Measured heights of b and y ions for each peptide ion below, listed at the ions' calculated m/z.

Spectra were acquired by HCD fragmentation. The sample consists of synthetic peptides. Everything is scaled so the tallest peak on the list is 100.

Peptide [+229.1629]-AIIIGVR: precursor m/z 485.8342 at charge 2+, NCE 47
175.119		76 (y(1)+)
274.187		5 (y(2)+)
301.207		66 (b(1)+)
331.209		10 (y(3)+)
414.291		100 (b(2)+)
444.293		9 (y(4)+)
527.375		68 (b(3)+)
557.377		7 (y(5)+)
640.460		11 (b(4)+)
670.461		5 (y(6)+)
697.481		12 (b(5)+)

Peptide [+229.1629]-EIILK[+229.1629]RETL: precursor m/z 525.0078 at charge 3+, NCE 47
132.102		11 (y(1)+)
233.150		9 (y(2)+)
359.213		95 (b(1)+)
472.297		100 (b(2)+)
494.821		5 (y(6)++)
518.293		7 (y(4)+)
528.365		24 (b(5)++)
551.363		11 (y(7)++)
585.381		61 (b(3)+)
607.905		8 (y(8)++)
698.465		18 (b(4)+)
875.551		3 (y(5)+)
988.635		4 (y(6)+)
1101.719		3 (y(7)+)

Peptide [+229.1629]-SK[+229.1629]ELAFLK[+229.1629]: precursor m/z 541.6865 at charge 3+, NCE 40
317.202		12 (b(1)+)
337.734		9 (b(2)++)
376.276		70 (y(1)+)
402.255		100 (b(3)++)
458.797		57 (b(4)++)
489.360		50 (y(2)+)
494.316		82 (b(5)++)
567.850		65 (b(6)++)
624.392		15 (b(7)++)
636.428		55 (y(3)+)
653.929		10 (y(7)++)
674.460		4 (b(2)+)
707.465		47 (y(4)+)
803.503		19 (b(3)+)
820.549		23 (y(5)+)
916.587		13 (b(4)+)
949.592		15 (y(6)+)
987.624		25 (b(5)+)
1134.692		16 (b(6)+)
1247.776		3 (b(7)+)

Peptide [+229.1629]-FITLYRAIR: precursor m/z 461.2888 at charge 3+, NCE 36
175.119		83 (y(1)+)
258.174		3 (y(4)++)
288.203		10 (y(2)+)
339.706		6 (y(5)++)
359.240		41 (y(3)+)
377.239		57 (b(1)+)
396.248		5 (y(6)++)
446.772		9 (y(7)++)
490.323		75 (b(2)+)
503.314		23 (y(8)++)
512.313		34 (b(6)++)
515.341		2 (y(4)+)
547.832		19 (b(7)++)
591.370		100 (b(3)+)
604.374		19 (b(8)++)
678.405		5 (y(5)+)
704.454		32 (b(4)+)
791.489		4 (y(6)+)
867.518		5 (b(5)+)
892.536		7 (y(7)+)
1005.620		4 (y(8)+)
1023.619		5 (b(6)+)

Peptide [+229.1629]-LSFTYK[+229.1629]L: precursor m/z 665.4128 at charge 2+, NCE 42
132.102		2 (y(1)+)
343.254		100 (b(1)+)
430.286		85 (b(2)+)
489.360		62 (y(2)+)
577.355		56 (b(3)+)
599.865		10 (b(6)++)
652.423		47 (y(3)+)
678.402		64 (b(4)+)
753.471		33 (y(4)+)
841.466		22 (b(5)+)
900.539		16 (y(5)+)
987.571		39 (y(6)+)